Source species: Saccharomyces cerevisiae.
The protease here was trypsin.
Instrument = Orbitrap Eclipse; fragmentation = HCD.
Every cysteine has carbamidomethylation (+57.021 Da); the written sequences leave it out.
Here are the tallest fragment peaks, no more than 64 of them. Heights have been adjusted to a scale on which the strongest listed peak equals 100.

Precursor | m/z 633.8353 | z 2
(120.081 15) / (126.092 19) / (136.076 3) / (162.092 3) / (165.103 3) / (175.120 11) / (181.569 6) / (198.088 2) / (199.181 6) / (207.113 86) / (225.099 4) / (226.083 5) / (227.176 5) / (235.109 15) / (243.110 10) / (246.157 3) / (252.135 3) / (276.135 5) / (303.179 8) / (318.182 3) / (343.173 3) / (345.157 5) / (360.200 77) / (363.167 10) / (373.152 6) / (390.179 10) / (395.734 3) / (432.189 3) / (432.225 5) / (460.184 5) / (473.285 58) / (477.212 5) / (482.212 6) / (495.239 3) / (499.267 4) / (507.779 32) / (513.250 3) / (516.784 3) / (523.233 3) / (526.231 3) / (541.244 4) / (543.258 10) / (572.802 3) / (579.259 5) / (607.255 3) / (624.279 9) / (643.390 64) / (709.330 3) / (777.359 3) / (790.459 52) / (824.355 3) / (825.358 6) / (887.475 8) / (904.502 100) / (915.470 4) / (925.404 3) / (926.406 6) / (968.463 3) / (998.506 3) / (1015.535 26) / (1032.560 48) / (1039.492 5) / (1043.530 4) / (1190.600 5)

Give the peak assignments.
F immonium (120.081) | K(ac)-NH3 immonium (126.092) | y1 (175.120) | a2 (207.113) | b2 (235.109) | internal QN (243.110) | y2 (246.157) | internal FQ (276.135) | y3 (303.179) | internal FK(ac) (318.182) | y4-NH3 (343.173) | b3-H2O (345.157) | y4 (360.200) | b3 (363.167) | internal FQN (390.179) | y7^2 (395.734) | internal NFK(ac) (432.225) | b4-NH3 (460.184) | y5 (473.285) | b4 (477.212) | y9^2 (516.784) | b5-NH3 (607.255) | b5 (624.279) | y6 (643.390) | b6-NH3 (777.359) | y7 (790.459) | y8-NH3 (887.475) | y8 (904.502) | y9-NH3 (1015.535) | y9 (1032.560)

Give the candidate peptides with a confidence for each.
- SFQNFK(ac)IGGAR (0.99)

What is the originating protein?
Fumarate hydratase, mitochondrial (FUM1, P08417), residues 53 to 63.

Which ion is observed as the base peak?
m/z 904.502: y8, the last 8 residues (NFKIGGAR), charge 1+.